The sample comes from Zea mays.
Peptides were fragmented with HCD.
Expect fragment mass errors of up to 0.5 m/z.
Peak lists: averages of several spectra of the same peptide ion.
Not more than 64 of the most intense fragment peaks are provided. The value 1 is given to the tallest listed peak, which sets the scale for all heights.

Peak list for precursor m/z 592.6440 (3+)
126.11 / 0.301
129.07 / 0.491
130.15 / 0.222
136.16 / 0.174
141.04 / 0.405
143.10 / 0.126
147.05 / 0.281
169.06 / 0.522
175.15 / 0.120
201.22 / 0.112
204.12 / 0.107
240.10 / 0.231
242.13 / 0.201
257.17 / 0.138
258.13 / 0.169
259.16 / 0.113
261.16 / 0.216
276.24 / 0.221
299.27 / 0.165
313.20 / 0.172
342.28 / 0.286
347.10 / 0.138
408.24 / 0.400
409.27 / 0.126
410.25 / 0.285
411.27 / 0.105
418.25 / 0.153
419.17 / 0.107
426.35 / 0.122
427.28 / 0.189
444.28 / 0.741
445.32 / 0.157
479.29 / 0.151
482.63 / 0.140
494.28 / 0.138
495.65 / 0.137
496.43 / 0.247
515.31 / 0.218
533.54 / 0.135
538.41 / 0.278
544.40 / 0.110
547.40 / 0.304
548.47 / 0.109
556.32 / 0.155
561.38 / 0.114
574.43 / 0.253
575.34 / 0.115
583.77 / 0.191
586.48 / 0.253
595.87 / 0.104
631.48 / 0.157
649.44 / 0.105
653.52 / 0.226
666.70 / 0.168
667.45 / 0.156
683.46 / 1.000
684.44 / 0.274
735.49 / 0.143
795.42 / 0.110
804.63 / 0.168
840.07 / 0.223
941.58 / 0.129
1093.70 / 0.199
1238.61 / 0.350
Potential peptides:
- PAAK(ac)KPAEEEPAAPAEK | 80%
- PAAKK(ac)PAEEEPAAPAEK | 15%
What each peak is, assuming the first:
147.05	y1
276.24	y2
347.10	y3
444.28	y4
515.31	y5
586.48	y6
683.46	y7
342.28	y7^2
941.58	y9
1238.61	y12
804.63	y15^2
840.07	y16^2
169.06	b2
240.10	b3
410.25	b4
418.25	b8^2
482.63	b9^2
1093.70	b10
547.40	b10^2
595.87	b11^2
631.48	b12^2
129.07	y1-H2O
426.35	y4-H2O
427.28	y4-NH3
141.04	a2
258.13	y2-H2O or y5^2
538.41	b5 or b10-H2O^2
795.42	y8-NH3 or y15-H2O^2
411.27	b4 isotope
445.32	y4 isotope
684.44	y7 isotope